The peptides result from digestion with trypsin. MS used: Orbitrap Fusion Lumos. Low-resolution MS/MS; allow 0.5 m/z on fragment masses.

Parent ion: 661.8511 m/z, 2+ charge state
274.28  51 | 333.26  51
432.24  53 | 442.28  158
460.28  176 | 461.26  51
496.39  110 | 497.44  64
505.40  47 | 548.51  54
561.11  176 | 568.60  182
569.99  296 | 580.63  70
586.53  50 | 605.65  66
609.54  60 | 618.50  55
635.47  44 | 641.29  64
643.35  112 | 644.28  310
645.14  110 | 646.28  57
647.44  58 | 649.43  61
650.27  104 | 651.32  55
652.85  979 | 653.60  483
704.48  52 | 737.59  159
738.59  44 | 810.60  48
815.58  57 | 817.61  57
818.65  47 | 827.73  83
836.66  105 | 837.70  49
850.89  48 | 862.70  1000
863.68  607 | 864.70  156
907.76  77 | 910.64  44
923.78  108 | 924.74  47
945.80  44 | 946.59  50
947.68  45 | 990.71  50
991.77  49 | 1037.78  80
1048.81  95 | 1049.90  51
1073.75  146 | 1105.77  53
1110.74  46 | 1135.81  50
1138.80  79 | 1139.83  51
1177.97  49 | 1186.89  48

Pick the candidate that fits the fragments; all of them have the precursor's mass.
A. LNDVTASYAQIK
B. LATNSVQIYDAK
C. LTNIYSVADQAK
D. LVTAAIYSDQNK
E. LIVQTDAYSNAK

The answer is B, LATNSVQIYDAK. Matched b and y fragment ions: 4 for A, 14 for B, 6 for C, 3 for D and 5 for E.

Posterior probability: 99%
Fragment ions: y3 (333.26) | y4 (496.39) | y10-H2O^2 (561.11) | b6-H2O (568.60) | y10^2 (569.99) | b6 (586.53) | y11^2 (605.65) | y5 (609.54) | p-H2O^2 (652.85) | y6 (737.59) | y6 M+1 (738.59) | b8-NH3 (810.60) | b8 (827.73) | y7 (836.66) | y7 M+1 (837.70) | y8 (923.78) | y8 M+1 (924.74) | b9 (990.71) | y9 (1037.78) | b10 (1105.77) | y10 (1138.80) | y10 M+1 (1139.83)